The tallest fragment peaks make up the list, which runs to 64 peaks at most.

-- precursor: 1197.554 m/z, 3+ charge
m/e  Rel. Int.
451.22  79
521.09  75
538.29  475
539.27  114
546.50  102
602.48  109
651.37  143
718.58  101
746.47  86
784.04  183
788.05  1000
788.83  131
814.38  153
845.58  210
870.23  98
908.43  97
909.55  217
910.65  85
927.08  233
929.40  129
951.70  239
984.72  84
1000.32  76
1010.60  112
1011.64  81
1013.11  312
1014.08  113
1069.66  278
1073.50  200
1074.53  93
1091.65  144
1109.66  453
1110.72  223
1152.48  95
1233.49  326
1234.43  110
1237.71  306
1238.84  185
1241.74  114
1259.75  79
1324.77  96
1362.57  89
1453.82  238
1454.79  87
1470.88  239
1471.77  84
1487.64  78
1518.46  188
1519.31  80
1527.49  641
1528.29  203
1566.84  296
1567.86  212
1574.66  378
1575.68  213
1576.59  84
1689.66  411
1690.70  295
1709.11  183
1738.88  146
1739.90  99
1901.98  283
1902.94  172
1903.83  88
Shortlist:
1. (tmtpro)-ALLGSYTVQSELGDYDPDEC(cam)GSDYISEFR (99%)
Modified residues: a TMTpro tag on the N-terminus and carbamidomethylation on C20; Elemental formula: C150[13C]7H233N35[15N]2O57S; Explained intensity: 87%; Protein: Band 4.1-like protein 3 (EPB41L3, Q9Y2J2); Location: 226-254; Stretches of unproven order: A1-L3, G4-S5, P17-D18, G21-S22, E27-F28
Assigned peaks:
451.22  y3+
538.29  y4+
539.27  y4+ isotope
602.48  b3+
651.37  y5+
746.47  b5+
784.04  b12++
788.05  y13++
814.38  y6+
845.58  y14++
870.23  b14++
909.55  b6+
910.65  b6+ isotope
927.08  y15++
929.40  y7+
951.70  b15++
984.72  y16++
1010.60  b7+
1011.64  b7+ isotope
1013.11  y17++
1069.66  y18++
1073.50  y9+
1074.53  y9+ isotope
1091.65  b8-H2O+
1109.66  b8+
1110.72  b8+ isotope
1233.49  y10+
1234.43  y10+ isotope
1237.71  b9+
1238.84  b9+ isotope
1241.74  y21++
1259.75  b20++
1324.77  b10+
1362.57  y11+
1453.82  b11+
1454.79  b11+ isotope
1470.88  b24++
1527.49  b25++
1566.84  b12+
1567.86  b12+ isotope
1574.66  y13+
1575.68  y13+ isotope
1689.66  y14+
1690.70  y14+ isotope
1709.11  b28++
1738.88  b14+
1739.90  b14+ isotope
1901.98  b15+
1902.94  b15+ isotope

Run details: Source species: Homo sapiens. Sample details: material: retina (macular punch inferior to fovea); mixed in multiplex: post-mortem interval 12 h and 18 h, 7 donors; fraction: high pH fraction 22% acetonitrile. For digestion, trypsin was used. Instrument = Orbitrap Eclipse; fragmentation = CID. Fragment masses are of low resolution, good to about 0.5 m/z.